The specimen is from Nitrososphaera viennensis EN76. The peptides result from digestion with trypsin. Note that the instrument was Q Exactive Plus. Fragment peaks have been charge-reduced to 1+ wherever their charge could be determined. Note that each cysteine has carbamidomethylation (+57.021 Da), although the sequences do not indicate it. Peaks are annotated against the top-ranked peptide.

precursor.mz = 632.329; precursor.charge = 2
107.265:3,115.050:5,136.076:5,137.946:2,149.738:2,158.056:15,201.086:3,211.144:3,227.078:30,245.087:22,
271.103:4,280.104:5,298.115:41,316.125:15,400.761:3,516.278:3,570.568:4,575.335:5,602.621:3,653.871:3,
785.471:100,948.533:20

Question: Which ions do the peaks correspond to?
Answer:
575.335: y(5)+
785.471: y(7)+
948.533: y(8)+
158.056: b(1)+
245.087: b(2)+
316.125: b(3)+
227.078: b(2)-H2O+
298.115: b(3)-H2O+
211.144: internal PL
136.076: Imm-Y

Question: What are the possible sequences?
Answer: [Carbamyl]-NSAYPLGMVLR
Confidence in the match: 0.90

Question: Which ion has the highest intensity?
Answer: The ion y(7)+ gives the peak at m/z 785.471; it corresponds to the last 7 residues (PLGMVLR), charge 1+.

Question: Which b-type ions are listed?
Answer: b1, b2 and b3.

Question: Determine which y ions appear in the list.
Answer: y5, y7 and y8.